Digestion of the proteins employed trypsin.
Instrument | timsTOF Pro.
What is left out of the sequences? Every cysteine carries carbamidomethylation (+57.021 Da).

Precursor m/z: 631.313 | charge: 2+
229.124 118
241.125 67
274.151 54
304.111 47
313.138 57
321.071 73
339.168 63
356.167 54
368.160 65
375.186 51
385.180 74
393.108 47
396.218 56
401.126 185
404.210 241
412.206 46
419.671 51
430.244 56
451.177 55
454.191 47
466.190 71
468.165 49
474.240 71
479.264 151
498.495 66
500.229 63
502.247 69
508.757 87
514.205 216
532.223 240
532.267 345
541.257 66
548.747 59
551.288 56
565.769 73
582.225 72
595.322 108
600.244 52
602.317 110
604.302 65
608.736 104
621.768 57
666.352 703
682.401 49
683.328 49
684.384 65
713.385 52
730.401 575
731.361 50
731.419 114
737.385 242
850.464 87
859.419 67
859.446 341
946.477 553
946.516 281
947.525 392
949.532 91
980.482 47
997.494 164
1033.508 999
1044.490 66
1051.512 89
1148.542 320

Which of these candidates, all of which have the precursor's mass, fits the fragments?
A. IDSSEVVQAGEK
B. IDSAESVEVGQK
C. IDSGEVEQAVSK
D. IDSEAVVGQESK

A, peptide IDSSEVVQAGEK. Ion types: b and y; matched: 8 for A, 3 for B, 3 for C and 3 for D.

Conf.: very high, 99%
Ions assigned: y4 = 404.21, y5 = 532.27, y7 = 730.40, y8 = 859.45, y9 = 946.48, y10 = 1033.51, y11 = 1148.54, b5 = 532.22, y7-NH3 = 713.39, y11-H2O(2+) = 565.77, b5-H2O = 514.21, int(SSE) = 304.11